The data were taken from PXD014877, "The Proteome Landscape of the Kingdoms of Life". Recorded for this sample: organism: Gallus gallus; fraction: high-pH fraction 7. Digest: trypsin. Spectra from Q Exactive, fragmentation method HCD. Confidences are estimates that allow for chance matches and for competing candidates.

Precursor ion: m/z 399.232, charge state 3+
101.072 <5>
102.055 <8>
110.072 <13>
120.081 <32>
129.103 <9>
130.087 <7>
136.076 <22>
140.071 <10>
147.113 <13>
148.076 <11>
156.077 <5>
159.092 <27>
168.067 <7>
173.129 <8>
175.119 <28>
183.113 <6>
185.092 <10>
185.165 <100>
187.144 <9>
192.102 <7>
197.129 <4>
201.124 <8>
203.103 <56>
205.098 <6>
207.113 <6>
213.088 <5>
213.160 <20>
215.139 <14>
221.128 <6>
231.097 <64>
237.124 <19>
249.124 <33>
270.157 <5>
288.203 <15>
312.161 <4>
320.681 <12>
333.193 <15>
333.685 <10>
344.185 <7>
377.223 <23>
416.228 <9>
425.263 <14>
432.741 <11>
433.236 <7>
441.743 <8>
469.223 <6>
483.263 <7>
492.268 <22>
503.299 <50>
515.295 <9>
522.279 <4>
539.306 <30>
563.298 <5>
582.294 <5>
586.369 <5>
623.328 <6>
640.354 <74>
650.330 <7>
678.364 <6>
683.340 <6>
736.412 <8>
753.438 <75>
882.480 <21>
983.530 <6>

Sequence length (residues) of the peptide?
It has 10 residues.

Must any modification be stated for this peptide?
No, nothing to report.

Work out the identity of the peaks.
  175.119 y1
  288.203 y2
  425.263 y3
  539.306 y4
  270.157 y4 2+
  640.354 y5
  320.681 y5 2+
  753.438 y6
  377.223 y6 2+
  882.480 y7
  441.743 y7 2+
  983.530 y8
  492.268 y8 2+
  213.160 b2
  522.279 y4-NH3
  623.328 y5-NH3
  736.412 y6-NH3
  432.741 y7-H2O 2+
  483.263 y8-H2O 2+
  185.165 a2
  173.129 int VT-CO
  183.113 int VT-H2O
  187.144 int LT-CO
  197.129 int LT-H2O
  201.124 int VT
  203.103 int TE-CO
  213.088 int TE-H2O
  215.139 int LT
  231.097 int TE
  344.185 int TEL
  102.055 imm(E)
  110.072 imm(H)

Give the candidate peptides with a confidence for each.
LVTELTNHIR (confidence 99%)

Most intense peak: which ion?
You are looking at a2 at m/z 185.165, which corresponds to the first 2 residues (LV), charge 1+, minus CO.

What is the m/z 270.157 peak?
Peak m/z 270.157 -> y4 2+: the last 4 residues (NHIR), charge 2+.

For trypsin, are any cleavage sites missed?
The peptide contains none.